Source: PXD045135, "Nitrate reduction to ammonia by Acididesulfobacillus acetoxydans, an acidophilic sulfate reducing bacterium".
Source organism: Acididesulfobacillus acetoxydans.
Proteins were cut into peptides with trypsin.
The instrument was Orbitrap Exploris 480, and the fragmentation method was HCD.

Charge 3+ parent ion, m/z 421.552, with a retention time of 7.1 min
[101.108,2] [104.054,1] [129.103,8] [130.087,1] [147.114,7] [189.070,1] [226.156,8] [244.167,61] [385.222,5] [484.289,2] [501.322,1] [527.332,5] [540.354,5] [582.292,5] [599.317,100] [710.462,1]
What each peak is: no assignments
Call: none found
Precursor neutral mass: 1261.634 Da